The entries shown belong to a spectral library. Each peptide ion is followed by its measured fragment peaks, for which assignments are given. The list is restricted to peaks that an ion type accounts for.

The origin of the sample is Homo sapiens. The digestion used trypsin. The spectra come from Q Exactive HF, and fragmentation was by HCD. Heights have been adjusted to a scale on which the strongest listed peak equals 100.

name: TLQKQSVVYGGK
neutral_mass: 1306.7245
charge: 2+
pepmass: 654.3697
mz: [101.072, 129.103, 147.113, 187.144, 204.135, 215.139, 261.156, 424.219, 523.292, 538.297, 538.791, 645.853, 709.385, 820.413, 837.444, 965.539, 1076.569, 1093.595]
ab: [33, 39, 19, 100, 16, 23, 39, 46, 14, 29, 28, 12, 31, 17, 29, 28, 13, 21]
ann: ["immonium Q", "y1-H2O", "y1", "a2", "y2", "b2", "y3", "y4", "y5", "y10-H2O++", "y10-NH3++", "precursor-NH3++", "y7", "y8-NH3", "y8", "y9", "y10-NH3", "y10"]
ID confidence: confident, 99%